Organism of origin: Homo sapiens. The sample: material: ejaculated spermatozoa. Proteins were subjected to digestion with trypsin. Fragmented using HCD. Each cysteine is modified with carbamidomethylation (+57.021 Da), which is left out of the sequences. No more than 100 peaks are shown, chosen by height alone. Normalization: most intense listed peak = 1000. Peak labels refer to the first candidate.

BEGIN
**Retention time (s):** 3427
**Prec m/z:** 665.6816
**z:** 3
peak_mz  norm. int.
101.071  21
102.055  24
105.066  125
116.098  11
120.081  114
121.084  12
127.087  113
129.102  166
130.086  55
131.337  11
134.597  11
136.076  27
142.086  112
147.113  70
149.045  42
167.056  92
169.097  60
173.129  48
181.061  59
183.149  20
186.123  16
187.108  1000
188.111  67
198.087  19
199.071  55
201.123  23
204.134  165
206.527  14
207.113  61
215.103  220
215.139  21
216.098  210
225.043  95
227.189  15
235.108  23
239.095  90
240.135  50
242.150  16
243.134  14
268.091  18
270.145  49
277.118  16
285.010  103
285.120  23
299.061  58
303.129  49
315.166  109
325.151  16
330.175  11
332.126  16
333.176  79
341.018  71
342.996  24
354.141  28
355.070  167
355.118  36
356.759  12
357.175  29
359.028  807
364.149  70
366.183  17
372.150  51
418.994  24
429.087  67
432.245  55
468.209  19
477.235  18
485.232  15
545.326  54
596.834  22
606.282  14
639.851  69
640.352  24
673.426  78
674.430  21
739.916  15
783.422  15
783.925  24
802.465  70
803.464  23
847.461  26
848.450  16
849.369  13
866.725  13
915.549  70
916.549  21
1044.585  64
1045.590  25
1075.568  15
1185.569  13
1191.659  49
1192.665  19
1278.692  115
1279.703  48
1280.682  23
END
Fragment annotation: imm(Q) 101.07 | imm(E) 102.06 | imm(F) 120.08 | imm(F) isotope 121.08 | y1-H2O 129.10 | y1-NH3 130.09 | y1 147.11 | int(SI-CO) 173.13 | y2-H2O 186.12 | a2 187.11 | a2 isotope 188.11 | int(SQ-H2O) 198.09 | int(SI) 201.12 | y2 204.13 | int(SF-CO) 207.11 | b2 215.10 | int(Q[Deamidated]I-CO) 215.14 | int(SQ) 216.10 | int(SF) 235.11 | int(Q[Deamidated]I) 243.13 | int(FQ[Deamidated]) 277.12 | int(SQS-H2O) 285.12 | int(SQS) 303.13 | y3-H2O 315.17 | y3 333.18 | int(SFQ[Deamidated]) 364.15 | y4 432.25 | int(ISFQ[Deamidated]) 477.24 | y5 545.33 | y11^2+ 639.85 | y11^2+ isotope 640.35 | y6 673.43 | y6 isotope 674.43 | y14^2+ 783.42 | y14^2+ isotope 783.93 | y7 802.47 | y7 isotope 803.46 | y15^2+ 847.46 | y8 915.55 | y8 isotope 916.55 | y9 1044.59 | y9 isotope 1045.59 | y10 1191.66 | y10 isotope 1192.67 | y11 1278.69 | y11 isotope 1279.70
Candidate: DVSQSSISFQ[Deamidated]IEKLVEGK
Assignment confidence: very high, 99%
Calculated mass: 1994.0208 Da
Bonds covered: 14 of 17
Protein match: Semenogelin-2 (SEMG2, Q02383)
Stretches of unproven order: D1-V2, S5-I7